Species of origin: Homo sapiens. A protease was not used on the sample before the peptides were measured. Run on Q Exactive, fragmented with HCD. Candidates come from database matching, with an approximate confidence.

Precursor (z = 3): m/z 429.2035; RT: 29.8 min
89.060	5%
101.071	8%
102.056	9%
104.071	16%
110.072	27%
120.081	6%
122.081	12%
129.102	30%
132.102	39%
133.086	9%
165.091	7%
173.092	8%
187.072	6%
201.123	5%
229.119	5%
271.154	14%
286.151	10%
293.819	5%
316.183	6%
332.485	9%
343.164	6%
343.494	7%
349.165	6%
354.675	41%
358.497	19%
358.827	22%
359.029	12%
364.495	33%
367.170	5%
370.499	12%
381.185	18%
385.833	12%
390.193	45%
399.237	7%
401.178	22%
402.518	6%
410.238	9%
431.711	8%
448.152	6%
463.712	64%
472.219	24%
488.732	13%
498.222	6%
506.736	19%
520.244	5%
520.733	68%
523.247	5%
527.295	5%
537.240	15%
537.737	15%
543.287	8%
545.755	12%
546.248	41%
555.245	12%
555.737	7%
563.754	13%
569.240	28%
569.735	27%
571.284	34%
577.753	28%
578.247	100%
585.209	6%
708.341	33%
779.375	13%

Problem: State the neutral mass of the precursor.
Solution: (m/z − 1.00728) × 3 = 1284.589 Da.

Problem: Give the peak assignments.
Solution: y1+ = 132.102; b2+ = 286.151; b3+ = 401.178; b4+ = 472.219; b5+ = 571.284; b6+ = 708.341; b6++ = 354.675; b7+ = 779.375; b7++ = 390.193; b8++ = 463.712; b9++ = 520.733; b10++ = 577.753; y2-NH3+ = 229.119; y3-NH3+ = 343.164; b7-H2O++ = 381.185; b10-NH3++ = 569.240; a5+ = 543.287; int(DA) = 187.072; E immonium = 102.056; H immonium = 110.072

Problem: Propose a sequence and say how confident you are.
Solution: REDAVHAM[Oxidation]NNL
Estimated confidence: 99%
Other contenders: n/a

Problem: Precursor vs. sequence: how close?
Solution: The m/z should be 429.2033 in theory, so the error is +0.5 ppm.